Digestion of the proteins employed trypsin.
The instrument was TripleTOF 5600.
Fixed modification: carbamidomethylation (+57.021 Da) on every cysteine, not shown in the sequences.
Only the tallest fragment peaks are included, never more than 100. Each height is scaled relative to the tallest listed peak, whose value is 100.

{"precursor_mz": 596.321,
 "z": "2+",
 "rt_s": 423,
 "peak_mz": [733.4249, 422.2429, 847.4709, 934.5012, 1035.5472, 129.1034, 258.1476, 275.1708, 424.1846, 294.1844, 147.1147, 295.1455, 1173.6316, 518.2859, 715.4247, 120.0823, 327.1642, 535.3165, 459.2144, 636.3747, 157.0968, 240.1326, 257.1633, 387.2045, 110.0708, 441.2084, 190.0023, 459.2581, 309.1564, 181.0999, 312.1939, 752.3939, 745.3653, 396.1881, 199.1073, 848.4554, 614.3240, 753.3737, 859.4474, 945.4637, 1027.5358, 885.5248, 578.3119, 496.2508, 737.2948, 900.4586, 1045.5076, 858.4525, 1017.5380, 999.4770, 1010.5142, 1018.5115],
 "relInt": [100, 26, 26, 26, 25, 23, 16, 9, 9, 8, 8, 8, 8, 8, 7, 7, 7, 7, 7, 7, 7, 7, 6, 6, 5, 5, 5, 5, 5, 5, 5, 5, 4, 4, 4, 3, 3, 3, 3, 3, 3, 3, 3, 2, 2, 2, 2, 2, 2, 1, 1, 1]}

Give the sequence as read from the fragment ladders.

At charge 2+, a precursor m/z of 596.321 gives a neutral mass of 1190.627 Da.

y ladder (C-terminus first), start = water + proton (19.018):
y1 147.1147: +128.0969 = K
y2 275.1708: +128.0561 = Q
y3 422.2429: +147.0721 = F
y4 535.3165: +113.0736 = L/I
y5 636.3747: +101.0582 = T
y6 733.4249: +97.0502 = P
y7 847.4709: +114.0460 = N
y8 934.5012: +87.0303 = S
y9 1035.5472: +101.0460 = T
Step from the last y ion to MH+: 156.09 = possibly R, or G + V

The b ions, taken from the N-terminus, build up from a proton (1.007):
b(n) 157.0968: +156.0895 = possibly R, or G + V
b(n) 258.1476: +101.0508 = T
b(n) 459.2144: +201.0668 = possibly N + S

Sequence with mass gaps: {156.0895}TSNPTLFQK. Any L could be I.

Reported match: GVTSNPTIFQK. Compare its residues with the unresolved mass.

156.0895 = GV (calculated 156.090)
Peptide mass: 1190.630 Da (calculated).

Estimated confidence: 99%
Assignments: 733.4249 y6; 422.2429 y3; 847.4709 y7; 934.5012 y8; 1035.5472 y9; 129.1034 a2; 258.1476 b3; 275.1708 y2; 294.1844 int(PTI-H2O); 147.1147 y1; 518.2859 y9^2+; 715.4247 y6-H2O; 120.0823 imm(F); 327.1642 b4-H2O; 535.3165 y4; 459.2144 b5; 636.3747 y5; 157.0968 b2; 240.1326 b3-H2O; 257.1633 y2-H2O; 441.2084 b5-H2O; 459.2581 int(PTIF); 312.1939 int(PTI); 752.3939 b8-H2O; 199.1073 int(PT); 753.3737 b8-NH3; 1027.5358 b10-H2O; 900.4586 b9-NH3; 1017.5380 y9-H2O; 1018.5115 y9-NH3